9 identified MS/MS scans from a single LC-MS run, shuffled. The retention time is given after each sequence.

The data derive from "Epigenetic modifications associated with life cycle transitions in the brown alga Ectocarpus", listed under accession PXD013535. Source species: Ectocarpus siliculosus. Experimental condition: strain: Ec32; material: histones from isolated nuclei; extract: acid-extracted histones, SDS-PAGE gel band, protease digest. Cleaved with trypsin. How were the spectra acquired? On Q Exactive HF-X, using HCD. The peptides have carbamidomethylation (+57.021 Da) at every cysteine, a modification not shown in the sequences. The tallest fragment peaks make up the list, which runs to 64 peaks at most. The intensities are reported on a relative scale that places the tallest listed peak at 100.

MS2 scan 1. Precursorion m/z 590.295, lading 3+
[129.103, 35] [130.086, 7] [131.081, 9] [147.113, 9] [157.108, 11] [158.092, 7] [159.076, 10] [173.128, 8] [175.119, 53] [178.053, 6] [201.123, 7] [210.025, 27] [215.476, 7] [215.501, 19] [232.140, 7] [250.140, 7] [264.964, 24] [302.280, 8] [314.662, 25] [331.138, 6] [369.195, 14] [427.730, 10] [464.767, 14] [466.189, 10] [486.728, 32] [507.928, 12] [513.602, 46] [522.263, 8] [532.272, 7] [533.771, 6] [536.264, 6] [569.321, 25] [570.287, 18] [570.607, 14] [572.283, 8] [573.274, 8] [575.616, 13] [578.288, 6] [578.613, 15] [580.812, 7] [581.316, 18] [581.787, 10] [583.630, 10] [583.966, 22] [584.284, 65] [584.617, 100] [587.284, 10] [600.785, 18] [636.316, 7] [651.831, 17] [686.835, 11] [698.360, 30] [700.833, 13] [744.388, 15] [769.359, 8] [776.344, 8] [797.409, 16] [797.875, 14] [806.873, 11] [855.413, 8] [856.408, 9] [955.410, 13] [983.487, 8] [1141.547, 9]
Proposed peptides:
1. RRGEEGTGEVESLHGR, 0.99
Peak assignments: 175.119 y1 | 232.140 y2 | 369.195 y3 | 569.321 y5 | 698.360 y6 | 983.487 y9 | 1141.547 y11 | 806.873 y15++ | 157.108 b2++ | 250.140 b4++ | 314.662 b5++ | 486.728 b9++ | 536.264 b10++ | 600.785 b11++ | 700.833 b13++ | 769.359 b14++ | 797.875 b15++ | 158.092 y1-NH3 | 533.771 y10-H2O++ | 955.410 b9-NH3 | 584.284 parent-H2O+++ | 584.617 parent-NH3+++ | 131.081 int. GT-CO | 159.076 int. GT | 173.128 int. SL-CO | 201.123 int. SL
tR = 21.2 min

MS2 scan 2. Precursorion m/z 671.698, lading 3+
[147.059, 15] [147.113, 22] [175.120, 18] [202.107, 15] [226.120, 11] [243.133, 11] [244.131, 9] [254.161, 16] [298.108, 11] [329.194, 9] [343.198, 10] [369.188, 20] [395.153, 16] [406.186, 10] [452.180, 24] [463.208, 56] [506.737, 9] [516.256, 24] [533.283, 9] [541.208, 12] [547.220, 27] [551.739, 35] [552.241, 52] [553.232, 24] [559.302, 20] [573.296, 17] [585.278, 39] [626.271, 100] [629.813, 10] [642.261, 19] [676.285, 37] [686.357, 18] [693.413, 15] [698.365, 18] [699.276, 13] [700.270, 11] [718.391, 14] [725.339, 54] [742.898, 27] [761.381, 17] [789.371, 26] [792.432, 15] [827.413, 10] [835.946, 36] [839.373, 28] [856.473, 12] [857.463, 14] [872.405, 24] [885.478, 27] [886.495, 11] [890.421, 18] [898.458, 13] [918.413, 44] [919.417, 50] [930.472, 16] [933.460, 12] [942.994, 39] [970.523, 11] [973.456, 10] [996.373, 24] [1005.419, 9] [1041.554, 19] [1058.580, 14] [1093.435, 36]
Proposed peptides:
1. KDVSVLLGRDPDEFIPGR, 0.99
Peak assignments: 175.120 y1 | 329.194 y3 | 718.391 y6 | 930.472 y8 | 629.813 y11++ | 686.357 y12++ | 742.898 y13++ | 792.432 y14++ | 835.946 y15++ | 885.478 y16++ | 942.994 y17++ | 244.131 b2 | 343.198 b3 | 226.120 b2-H2O
tR = 63.2 min

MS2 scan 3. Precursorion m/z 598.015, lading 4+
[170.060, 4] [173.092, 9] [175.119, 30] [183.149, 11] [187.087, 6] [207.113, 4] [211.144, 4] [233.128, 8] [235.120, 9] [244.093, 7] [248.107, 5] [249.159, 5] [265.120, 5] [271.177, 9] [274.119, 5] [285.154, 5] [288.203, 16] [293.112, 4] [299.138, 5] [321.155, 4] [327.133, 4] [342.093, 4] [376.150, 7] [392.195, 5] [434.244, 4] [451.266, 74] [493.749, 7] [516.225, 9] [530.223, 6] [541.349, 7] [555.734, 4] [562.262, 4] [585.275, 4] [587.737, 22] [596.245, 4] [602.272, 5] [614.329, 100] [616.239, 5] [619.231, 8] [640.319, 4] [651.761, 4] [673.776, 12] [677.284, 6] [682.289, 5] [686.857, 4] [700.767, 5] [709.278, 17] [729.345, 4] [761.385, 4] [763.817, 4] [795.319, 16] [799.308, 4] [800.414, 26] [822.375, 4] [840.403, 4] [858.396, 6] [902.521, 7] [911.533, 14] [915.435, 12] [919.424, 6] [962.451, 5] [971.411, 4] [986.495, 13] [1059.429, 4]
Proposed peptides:
1. TAPHKEM[Oxidation]CPYDQDWYYIR, 0.99
Peak assignments: 175.119 y1 | 288.203 y2 | 451.266 y3 | 614.329 y4 | 800.414 y5 | 915.435 y6 | 173.092 b2 | 971.411 b8 | 673.776 b11++ | 795.319 b13++ | 271.177 y2-NH3 | 434.244 y3-NH3 | 392.195 y5-NH3++ | 235.120 int. PH | 244.093 int. DQ | 299.138 int. YY-CO | 327.133 int. YY | 376.150 int. PYD | 619.231 int. PYDQD
tR = 49.1 min

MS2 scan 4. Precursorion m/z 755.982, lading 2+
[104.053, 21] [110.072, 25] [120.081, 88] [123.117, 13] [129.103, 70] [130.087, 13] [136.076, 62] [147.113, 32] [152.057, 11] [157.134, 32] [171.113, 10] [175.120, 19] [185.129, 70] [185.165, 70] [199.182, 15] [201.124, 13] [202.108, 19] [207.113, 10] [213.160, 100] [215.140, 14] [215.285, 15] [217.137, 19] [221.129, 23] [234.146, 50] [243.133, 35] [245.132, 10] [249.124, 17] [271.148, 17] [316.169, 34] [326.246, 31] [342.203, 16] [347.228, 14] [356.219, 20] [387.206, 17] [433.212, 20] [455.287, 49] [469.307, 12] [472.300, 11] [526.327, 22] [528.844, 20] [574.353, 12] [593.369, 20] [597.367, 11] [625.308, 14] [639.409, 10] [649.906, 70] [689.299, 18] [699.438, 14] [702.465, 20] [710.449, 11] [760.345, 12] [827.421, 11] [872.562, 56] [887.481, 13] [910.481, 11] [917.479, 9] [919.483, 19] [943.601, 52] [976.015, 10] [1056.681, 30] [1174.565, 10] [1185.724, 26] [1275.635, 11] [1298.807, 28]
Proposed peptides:
1. IVLELAGIKNILSK, 0.99
Peak assignments: 147.113 y1 | 234.146 y2 | 347.228 y3 | 574.353 y5 | 872.562 y8 | 943.601 y9 | 472.300 y9++ | 1056.681 y10 | 528.844 y10++ | 1185.724 y11 | 593.369 y11++ | 1298.807 y12 | 649.906 y12++ | 699.438 y13++ | 213.160 b2 | 326.246 b3 | 455.287 b4 | 639.409 b6 | 469.307 b9++ | 526.327 b10++ | 129.103 y1-H2O | 130.087 y1-NH3 | 185.165 a2 | 157.134 int. LA-CO | 171.113 int. GI | 185.129 int. LA | 201.124 int. LS | 215.140 int. LE-CO | 243.133 int. LE | 342.203 int. VLE | 356.219 int. LEL
tR = 77.1 min

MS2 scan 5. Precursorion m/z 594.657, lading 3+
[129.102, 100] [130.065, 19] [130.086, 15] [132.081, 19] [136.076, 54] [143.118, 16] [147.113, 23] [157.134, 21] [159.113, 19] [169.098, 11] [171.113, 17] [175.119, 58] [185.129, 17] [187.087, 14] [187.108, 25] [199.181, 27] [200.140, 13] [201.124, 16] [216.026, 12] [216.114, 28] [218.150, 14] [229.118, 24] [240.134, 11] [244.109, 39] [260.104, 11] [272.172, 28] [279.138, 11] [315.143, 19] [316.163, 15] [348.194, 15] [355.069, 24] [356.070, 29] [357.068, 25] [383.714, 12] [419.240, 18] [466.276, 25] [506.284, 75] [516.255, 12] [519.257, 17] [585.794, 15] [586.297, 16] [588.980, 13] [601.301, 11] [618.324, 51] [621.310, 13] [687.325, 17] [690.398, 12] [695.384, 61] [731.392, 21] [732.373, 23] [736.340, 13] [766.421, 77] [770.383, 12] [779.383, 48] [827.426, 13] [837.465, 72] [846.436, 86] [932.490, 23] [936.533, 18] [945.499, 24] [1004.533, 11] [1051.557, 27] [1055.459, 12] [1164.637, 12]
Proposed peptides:
1. KAGDFVLDVAATQYKR, 0.99
Peak assignments: 175.119 y1 | 466.276 y3 | 695.384 y5 | 348.194 y5++ | 766.421 y6 | 383.714 y6++ | 837.465 y7 | 936.533 y8 | 1051.557 y9 | 1164.637 y10 | 827.426 y15++ | 200.140 b2 | 519.257 b5 | 618.324 b6 | 846.436 b8 | 945.499 b9 | 240.134 b3-NH3 | 601.301 b6-NH3 | 586.297 b12-NH3++ | 588.980 parent-NH3+++ | 143.118 int. VA-CO | 171.113 int. VA | 201.124 int. LD-CO | 229.118 int. LD | 136.076 imm. Y
tR = 51.5 min

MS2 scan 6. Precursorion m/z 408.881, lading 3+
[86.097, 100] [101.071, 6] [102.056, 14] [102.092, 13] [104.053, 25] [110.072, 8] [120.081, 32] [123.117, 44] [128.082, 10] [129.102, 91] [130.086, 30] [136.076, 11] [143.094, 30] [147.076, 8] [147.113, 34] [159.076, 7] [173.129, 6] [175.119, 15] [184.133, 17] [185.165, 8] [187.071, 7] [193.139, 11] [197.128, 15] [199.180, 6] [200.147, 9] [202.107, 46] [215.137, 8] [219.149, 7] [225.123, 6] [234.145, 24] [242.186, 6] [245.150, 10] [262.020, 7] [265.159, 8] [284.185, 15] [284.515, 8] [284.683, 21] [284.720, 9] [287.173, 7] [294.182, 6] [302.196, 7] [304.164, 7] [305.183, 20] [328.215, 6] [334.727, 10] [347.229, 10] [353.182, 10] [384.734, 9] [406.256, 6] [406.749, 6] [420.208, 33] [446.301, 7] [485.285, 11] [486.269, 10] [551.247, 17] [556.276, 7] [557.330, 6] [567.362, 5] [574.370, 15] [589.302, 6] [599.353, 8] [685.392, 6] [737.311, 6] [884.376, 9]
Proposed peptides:
1. IKVFGEMDASK, 0.99
Peak assignments: 147.113 y1 | 234.145 y2 | 305.183 y3 | 420.208 y4 | 551.247 y5 | 737.311 y7 | 884.376 y8 | 556.276 y10++ | 242.186 b2 | 129.102 y1-H2O | 130.086 y1-NH3 | 287.173 y3-H2O | 304.164 int. VFG | 86.097 imm. L/I | 102.056 imm. E | 104.053 imm. M | 120.081 imm. F
tR = 41.1 min

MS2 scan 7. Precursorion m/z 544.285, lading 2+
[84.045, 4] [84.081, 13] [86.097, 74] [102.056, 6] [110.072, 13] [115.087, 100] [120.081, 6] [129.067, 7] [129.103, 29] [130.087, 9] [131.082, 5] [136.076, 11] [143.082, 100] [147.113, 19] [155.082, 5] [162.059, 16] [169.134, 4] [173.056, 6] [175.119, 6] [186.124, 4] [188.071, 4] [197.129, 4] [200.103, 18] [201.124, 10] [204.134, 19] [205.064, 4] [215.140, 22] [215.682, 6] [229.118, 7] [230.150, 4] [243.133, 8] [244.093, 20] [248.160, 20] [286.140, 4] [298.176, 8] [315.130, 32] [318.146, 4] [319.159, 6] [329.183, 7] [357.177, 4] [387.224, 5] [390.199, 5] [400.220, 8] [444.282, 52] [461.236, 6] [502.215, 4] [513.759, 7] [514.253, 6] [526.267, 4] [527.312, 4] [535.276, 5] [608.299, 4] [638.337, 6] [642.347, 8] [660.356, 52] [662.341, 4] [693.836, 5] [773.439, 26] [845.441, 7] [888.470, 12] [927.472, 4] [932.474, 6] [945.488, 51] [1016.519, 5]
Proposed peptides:
1. AAGDIDTPVTK, 0.99
Peak assignments: 147.113 y1 | 248.160 y2 | 444.282 y4 | 660.356 y6 | 773.439 y7 | 387.224 y7++ | 888.470 y8 | 945.488 y9 | 1016.519 y10 | 143.082 b2 | 200.103 b3 | 315.130 b4 | 129.103 y1-H2O | 130.087 y1-NH3 | 230.150 y2-H2O | 642.347 y6-H2O | 927.472 y9-H2O | 115.087 a2 | 535.276 parent-H2O++ | 129.067 int. AG | 169.134 int. PV-CO | 173.056 int. GD | 197.129 int. PV | 201.124 int. VT | 229.118 int. DI | 244.093 int. AGD | 286.140 int. GDI | 298.176 int. TPV | 357.177 int. AGDI | 84.081 imm. K-NH3 | 86.097 imm. L/I
tR = 34.0 min

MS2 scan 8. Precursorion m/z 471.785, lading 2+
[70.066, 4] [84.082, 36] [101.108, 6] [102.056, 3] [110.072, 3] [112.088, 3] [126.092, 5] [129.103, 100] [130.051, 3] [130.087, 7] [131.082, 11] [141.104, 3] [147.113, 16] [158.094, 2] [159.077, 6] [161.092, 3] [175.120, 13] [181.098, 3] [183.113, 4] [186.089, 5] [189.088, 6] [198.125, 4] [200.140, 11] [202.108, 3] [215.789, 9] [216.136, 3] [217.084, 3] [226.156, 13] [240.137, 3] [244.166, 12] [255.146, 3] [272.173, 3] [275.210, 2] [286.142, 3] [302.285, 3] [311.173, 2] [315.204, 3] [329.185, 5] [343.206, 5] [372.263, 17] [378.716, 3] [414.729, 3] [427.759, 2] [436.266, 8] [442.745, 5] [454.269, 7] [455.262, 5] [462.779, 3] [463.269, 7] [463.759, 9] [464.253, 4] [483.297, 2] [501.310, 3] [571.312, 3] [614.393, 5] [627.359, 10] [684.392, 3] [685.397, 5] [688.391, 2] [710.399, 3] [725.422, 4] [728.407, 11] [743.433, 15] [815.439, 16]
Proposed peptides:
1. AKELEPKK, 0.99
Peak assignments: 147.113 y1 | 275.210 y2 | 372.263 y3 | 501.310 y4 | 614.393 y5 | 743.433 y6 | 436.266 y7++ | 200.140 b2 | 329.185 b3 | 571.312 b5 | 129.103 y1-H2O | 130.087 y1-NH3 | 483.297 y4-H2O | 725.422 y6-H2O | 427.759 y7-NH3++ | 183.113 b2-NH3 | 311.173 b3-H2O | 462.779 parent-H2O++ | 463.269 parent-NH3++ | 70.066 imm. P | 84.082 imm. K-NH3 | 101.108 imm. K | 102.056 imm. E
tR = 16.1 min

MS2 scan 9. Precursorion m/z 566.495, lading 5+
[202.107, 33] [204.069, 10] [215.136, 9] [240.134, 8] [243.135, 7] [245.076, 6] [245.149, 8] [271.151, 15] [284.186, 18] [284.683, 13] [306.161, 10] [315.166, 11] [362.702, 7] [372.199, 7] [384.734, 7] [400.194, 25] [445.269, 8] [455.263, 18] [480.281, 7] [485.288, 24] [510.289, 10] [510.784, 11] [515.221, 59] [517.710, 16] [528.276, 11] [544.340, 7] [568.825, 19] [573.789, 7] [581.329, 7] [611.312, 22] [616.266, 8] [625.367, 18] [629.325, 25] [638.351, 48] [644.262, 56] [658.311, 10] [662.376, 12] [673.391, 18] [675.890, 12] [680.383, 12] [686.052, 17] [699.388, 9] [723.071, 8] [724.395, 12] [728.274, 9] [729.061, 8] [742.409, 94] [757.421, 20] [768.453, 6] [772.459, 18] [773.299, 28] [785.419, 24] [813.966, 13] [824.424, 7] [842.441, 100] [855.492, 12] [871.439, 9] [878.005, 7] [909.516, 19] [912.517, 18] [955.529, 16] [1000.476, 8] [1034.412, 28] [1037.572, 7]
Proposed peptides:
1. RNEDEEATEKLYTLVQHVEVANIK, 0.99
Peak assignments: 544.340 y5 | 673.391 y6 | 772.459 y7 | 909.516 y8 | 455.263 y8++ | 1037.572 y9 | 568.825 y10++ | 625.367 y11++ | 675.890 y12++ | 757.421 y13++ | 813.966 y14++ | 878.005 y15++ | 662.376 y17+++ | 686.052 y18+++ | 729.061 y19+++ | 271.151 b2 | 400.194 b3 | 515.221 b4 | 644.262 b5 | 773.299 b6 | 658.311 b11++ | 510.289 y9-H2O++ | 510.784 y9-NH3++ | 372.199 a3 | 616.266 a5
Further peaks fit a co-eluting peptide: KGDQVTLIGFGTFSVK/3 at m/z 566.31, with 480.281 y4 | 528.276 b5 | 581.329 y5 | 629.325 b6 | 638.351 y6 | 742.409 b7 | 785.419 y7 | 842.441 y8 | 855.492 b8 | 912.517 b9 | 955.529 y9
tR = 71.4 min